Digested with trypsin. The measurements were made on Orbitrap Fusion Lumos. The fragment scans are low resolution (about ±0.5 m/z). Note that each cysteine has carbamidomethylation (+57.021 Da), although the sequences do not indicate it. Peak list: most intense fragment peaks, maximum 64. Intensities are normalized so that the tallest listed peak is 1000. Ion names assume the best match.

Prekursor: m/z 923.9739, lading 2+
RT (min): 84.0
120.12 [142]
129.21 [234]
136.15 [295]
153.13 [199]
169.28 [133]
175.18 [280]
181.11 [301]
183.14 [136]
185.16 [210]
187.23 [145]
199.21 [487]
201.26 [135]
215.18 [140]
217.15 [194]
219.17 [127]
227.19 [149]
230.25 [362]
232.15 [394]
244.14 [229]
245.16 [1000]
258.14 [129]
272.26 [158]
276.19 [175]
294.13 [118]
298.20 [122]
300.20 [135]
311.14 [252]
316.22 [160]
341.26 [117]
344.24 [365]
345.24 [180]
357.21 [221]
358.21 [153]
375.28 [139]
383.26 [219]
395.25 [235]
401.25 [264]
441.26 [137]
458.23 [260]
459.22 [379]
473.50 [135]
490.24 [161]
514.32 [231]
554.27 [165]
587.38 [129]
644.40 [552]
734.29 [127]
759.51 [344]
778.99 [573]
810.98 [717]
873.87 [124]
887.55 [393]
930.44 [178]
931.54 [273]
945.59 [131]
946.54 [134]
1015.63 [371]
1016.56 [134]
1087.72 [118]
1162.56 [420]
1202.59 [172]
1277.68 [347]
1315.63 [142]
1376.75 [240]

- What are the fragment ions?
  imm F	120.12
y1	175.18
a2	199.21
y2-NH3	215.18
b2	227.19
y2	232.15
y3	345.24
y4-NH3	441.26
y4	458.23
y5	587.38
y6	644.40
y7	759.51
y14^2	810.98
y8	887.55
y9	1015.63
y9 M+1	1016.56
y10	1162.56
y11	1277.68
y12	1376.75

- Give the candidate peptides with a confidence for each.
  LIPM[Oxidation]VDFQQDGELLGR - 99%

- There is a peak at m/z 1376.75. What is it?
  m/z: 1376.75 | Ion: y12 | Description: the last 12 residues (VDFQQDGELLGR), charge 1+

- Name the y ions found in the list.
  y1, y2, y3, y4, y5, y6, y7, y8, y9, y10, y11, y12 and y14.

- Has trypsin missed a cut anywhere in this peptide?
  There are none.

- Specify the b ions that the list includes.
  b2.